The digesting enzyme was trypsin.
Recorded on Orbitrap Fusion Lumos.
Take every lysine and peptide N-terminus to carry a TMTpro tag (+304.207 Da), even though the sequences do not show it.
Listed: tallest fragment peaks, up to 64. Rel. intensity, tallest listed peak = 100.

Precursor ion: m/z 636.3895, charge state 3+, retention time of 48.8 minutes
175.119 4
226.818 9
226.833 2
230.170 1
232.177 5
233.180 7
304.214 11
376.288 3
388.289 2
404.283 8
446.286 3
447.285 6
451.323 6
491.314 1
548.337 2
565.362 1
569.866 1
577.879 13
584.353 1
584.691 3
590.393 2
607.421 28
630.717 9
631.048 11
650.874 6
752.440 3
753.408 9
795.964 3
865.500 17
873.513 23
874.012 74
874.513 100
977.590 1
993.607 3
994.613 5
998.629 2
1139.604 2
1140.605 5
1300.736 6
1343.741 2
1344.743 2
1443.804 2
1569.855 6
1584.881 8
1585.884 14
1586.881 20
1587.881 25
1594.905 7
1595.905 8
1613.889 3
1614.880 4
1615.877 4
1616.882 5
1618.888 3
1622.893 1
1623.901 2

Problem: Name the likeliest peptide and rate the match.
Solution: VSFDKDKR
Match probability: 0.98

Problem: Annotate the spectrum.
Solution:
175.119  y1
304.214  y2²⁺
376.288  a1
404.283  b1
491.314  b2
577.879  y4²⁺
584.353  b5-H2O²⁺
590.393  y2-NH3
607.421  y2
630.717  precursor-NH3³⁺
631.048  precursor-NH3³⁺ iso1
650.874  b6²⁺
752.440  y7²⁺
753.408  b4
1300.736  b6

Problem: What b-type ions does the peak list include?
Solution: b1, b2, b4 and b6.

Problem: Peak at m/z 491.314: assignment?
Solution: m/z 491.314 represents b2, namely the first 2 residues (VS), charge 1+.

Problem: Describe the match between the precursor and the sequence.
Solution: Calculation gives m/z 636.3892, hence an error of +0.5 ppm.

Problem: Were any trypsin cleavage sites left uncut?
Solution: Yes, 2: after K5 and K7.